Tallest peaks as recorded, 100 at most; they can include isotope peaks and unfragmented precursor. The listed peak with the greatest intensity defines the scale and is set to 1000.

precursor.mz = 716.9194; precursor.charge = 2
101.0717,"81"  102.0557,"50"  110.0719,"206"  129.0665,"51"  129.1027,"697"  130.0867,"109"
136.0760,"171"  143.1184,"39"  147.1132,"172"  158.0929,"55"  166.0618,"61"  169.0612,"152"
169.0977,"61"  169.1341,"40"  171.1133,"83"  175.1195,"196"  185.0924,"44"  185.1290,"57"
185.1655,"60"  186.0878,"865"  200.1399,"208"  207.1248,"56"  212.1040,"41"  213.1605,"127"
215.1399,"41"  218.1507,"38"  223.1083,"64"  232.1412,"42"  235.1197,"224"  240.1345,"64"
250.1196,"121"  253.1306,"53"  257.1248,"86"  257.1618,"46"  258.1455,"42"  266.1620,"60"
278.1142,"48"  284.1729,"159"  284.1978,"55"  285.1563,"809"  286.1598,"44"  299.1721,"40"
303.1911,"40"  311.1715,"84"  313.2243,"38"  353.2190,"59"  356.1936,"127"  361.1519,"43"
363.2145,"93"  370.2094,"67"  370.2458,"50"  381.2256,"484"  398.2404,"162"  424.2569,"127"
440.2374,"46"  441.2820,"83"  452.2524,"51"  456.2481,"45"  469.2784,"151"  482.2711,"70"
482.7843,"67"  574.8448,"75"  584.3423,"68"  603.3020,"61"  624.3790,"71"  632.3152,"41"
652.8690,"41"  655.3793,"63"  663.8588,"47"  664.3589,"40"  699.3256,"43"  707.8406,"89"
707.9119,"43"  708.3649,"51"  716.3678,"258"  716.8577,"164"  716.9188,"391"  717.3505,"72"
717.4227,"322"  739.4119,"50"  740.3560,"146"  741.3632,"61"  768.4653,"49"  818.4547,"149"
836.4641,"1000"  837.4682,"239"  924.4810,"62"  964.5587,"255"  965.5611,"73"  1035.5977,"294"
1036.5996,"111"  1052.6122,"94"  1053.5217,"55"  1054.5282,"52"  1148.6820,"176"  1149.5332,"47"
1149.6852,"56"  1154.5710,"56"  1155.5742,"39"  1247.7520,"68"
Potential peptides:
1. GQVLAKPGSITPHK [0.99]
Modified residues: none; Calculated monoisotopic mass: 1431.8198 Da; Mass error: +3.1 ppm; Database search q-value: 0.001; Residues the ladder does not order: G1-Q2, G8-I10
Peak identities:
y_8	836.4641
b_2	186.0878
b_3	285.1563
y_1-H2O	129.1027
y_3	381.2256
parent^2	716.9188
parent^2 13C	717.4227
y_10	1035.5977
y_9	964.5587
y_8 13C	837.4682
int PH	235.1197
int AK	200.1399
H immonium	110.0719
y_11	1148.6820
y_1	147.1132
b_4	398.2404
y_2	284.1729
b_2-NH3	169.0612
b_5	469.2784
y_8-H2O	818.4547
int VL	213.1605
y_10 13C	1036.5996
y_1-NH3	130.0867
b_11	1052.6122
y_3-H2O	363.2145
a_5	441.2820
Q immonium	101.0717
y_11^2	574.8448
y_9 13C	965.5611
y_12^2	624.3790
y_4	482.2711
y_12	1247.7520
y_7^2	370.2094
y_9^2	482.7843
int GSI-H2O	240.1345
int VL-CO	185.1655
y_2-H2O	266.1620
int LA	185.1290
int PH-CO	207.1248
y_11 13C	1149.6852
int VLA	284.1978
a_2	158.0929
b_5-NH3	452.2524
a_4	370.2458
y_7	739.4119
a_3	257.1618
int PGSIT	456.2481
b_3 13C	286.1598
parent-H2O^2	707.9119
int GSI	258.1455
int IT	215.1399
int LAK	313.2243

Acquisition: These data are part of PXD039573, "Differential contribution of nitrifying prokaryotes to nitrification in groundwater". Sample details: material: groundwater filter biomass (0.2 µm); setting: karstic carbonate rock aquifer groundwater; extract: phenol-chloroform protein extract, in-gel tryptic digest. Enzymatic digestion was performed using trypsin. Instrument and fragmentation method: Q Exactive HF, HCD.